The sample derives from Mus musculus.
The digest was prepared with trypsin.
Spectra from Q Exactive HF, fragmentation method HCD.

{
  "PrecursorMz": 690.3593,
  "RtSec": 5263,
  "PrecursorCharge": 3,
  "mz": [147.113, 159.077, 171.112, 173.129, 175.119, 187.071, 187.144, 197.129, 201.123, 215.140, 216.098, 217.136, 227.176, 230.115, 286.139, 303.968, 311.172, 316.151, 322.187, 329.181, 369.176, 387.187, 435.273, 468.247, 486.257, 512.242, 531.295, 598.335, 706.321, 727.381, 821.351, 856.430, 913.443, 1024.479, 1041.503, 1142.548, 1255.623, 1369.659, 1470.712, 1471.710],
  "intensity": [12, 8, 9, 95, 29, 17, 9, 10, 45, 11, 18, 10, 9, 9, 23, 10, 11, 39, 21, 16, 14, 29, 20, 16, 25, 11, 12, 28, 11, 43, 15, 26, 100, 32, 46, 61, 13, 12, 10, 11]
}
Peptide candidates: {"SLDAVITNLTQGEEYLFR": "confident, 99%"}
Modified residues: none
Precursor error: +4.0 ppm
Matched intensity: 87%
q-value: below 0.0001
Assigned peaks: 175.119 y1 +R | 322.187 y2 +F | 435.273 y3 +L | 598.335 y4 +Y | 727.381 y5 +E | 913.443 y7 +GE | 1041.503 y8 +Q | 1142.548 y9 +T | 1255.623 y10 +L | 1470.712 y12 +TN | 201.123 b2 +SL | 316.151 b3 +D | 387.187 b4 +A | 486.257 b5 +V | 1024.479 y8-NH3 | 369.176 b4-H2O | 468.247 b5-H2O | 173.129 a2 | 159.077 DA-CO internal | 171.112 AV internal | 187.071 DA internal | 187.144 IT-CO internal | 197.129 IT-H2O internal | 215.140 IT internal | 216.098 TN internal | 230.115 TQ internal | 286.139 DAV internal | 311.172 ITN-H2O internal | 329.181 ITN internal | 1471.710 y12 M+1